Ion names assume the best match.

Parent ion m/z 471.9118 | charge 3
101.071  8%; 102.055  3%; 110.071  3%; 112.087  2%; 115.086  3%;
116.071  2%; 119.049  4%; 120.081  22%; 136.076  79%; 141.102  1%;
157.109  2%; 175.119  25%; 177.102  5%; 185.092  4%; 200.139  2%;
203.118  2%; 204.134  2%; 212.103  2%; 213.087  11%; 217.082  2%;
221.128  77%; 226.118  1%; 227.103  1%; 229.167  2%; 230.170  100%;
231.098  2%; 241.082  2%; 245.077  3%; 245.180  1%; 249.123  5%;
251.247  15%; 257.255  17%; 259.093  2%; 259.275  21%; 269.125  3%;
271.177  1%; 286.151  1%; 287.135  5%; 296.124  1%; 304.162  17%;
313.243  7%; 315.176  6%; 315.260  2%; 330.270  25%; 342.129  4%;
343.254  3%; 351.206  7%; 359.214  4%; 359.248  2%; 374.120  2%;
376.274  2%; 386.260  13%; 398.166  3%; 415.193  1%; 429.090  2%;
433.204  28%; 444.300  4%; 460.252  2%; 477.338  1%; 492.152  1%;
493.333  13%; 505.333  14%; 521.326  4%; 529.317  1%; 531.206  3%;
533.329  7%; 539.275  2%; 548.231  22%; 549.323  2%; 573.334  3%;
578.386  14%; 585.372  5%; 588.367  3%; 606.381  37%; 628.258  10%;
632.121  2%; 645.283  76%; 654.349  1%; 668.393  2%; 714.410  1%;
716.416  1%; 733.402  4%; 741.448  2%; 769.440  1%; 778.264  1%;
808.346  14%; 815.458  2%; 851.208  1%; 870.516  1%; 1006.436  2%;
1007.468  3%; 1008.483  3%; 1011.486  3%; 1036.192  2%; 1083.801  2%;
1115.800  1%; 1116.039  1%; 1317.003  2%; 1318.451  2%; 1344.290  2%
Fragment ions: 175.119 y(1)+, 304.162 y(2)+, 433.204 y(3)+, 548.231 y(4)+, 645.283 y(5)+, 808.346 y(6)+, 249.123 b(2)+, 606.381 b(3)+, 769.440 b(4)+, 157.109 y(1)-H2O+, 286.151 y(2)-H2O+, 287.135 y(2)-NH3+, 415.193 y(3)-H2O+, 531.206 y(4)-NH3+, 628.258 y(5)-NH3+, 588.367 b(3)-H2O+, 221.128 a(2)+, 578.386 a(3)+, 741.448 a(4)+, 185.092 PD-CO internal, 213.087 PD internal, 217.082 DE-CO internal, 231.098 EE-CO internal, 241.082 EE-H2O internal, 245.077 DE internal, 259.093 EE internal, 342.129 PDE internal, 374.120 DEE internal, 477.338 FK(tmt)-CO internal, 493.333 K(tmt)Y-CO internal, 505.333 FK(tmt) internal, 521.326 K(tmt)Y internal, 668.393 FK(tmt)Y internal, 733.402 K(tmt)YPD internal, 102.055 imm. E, 112.087 imm. R-NH3, 120.081 imm. F, 136.076 imm. Y, 230.170 cleaved tag
Sequence: TFK(tmt)YPDEER (prob. 99%)
Cleavages seen: 7 of 8; From protein: Enkurin (Enkurin, N0E3X2); Location: 77-85; Taxon: Mytilus galloprovincialis; Neutral mass: 1412.714 Da; Order not fixed by the main ion series: T1-F2

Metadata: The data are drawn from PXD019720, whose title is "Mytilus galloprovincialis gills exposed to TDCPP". Species sampled: Mytilus galloprovincialis. The digest was prepared with trypsin. Acquisition instrument: LTQ Orbitrap Elite.